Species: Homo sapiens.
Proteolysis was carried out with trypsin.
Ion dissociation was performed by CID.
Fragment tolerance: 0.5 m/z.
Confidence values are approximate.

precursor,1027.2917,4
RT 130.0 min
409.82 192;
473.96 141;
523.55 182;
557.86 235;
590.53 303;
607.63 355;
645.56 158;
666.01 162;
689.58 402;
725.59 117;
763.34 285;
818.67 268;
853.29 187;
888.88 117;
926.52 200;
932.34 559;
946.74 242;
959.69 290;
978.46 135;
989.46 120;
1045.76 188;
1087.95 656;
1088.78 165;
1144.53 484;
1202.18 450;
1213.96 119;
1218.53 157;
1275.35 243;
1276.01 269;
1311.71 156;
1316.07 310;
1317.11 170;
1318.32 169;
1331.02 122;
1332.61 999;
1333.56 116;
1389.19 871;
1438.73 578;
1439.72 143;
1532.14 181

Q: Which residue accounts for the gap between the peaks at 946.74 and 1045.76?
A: A gap of 99.02 fits valine (V), residue mass 99.07.

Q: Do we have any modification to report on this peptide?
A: Yes. The peptide carries the following: a TMTpro tag on the N-terminus and a TMTpro tag on K19.

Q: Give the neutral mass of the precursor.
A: From (m/z − 1.00728) × 4 we get 4105.138 Da.

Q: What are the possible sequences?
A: {"[TMTpro]-GIDVEQVSVVINFDLPVDK[TMTpro]DGNPDNETYLHR": "very high"}

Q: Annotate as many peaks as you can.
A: {"y20++": 1332.61, "y21++": 1389.19, "y16++": 1087.95, "y13++": 932.34, "y17++": 1144.53, "y5+ or b4+": 689.58, "b3+": 590.53, "y17+++": 763.34, "b5+ or y6+": 818.67, "y19++": 1275.35, "b6+": 946.74, "y21+++": 926.52, "y6++ or b5++": 409.82, "b7+": 1045.76, "b13++": 853.29, "b7++": 523.55, "b10++": 666.01, "b30+++": 1311.71, "b6++": 473.96, "b10+": 1331.02, "y20+++": 888.88, "y16+++": 725.59}

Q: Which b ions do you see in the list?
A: b3, b6, b7, b10, b13 and b30.

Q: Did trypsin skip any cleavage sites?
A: 1 in total, after K19.

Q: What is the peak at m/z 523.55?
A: mz=523.55; ion=b7++; description=the first 7 residues (GIDVEQV), charge 2+

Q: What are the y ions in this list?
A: y13, y16, y17, y19, y20 and y21.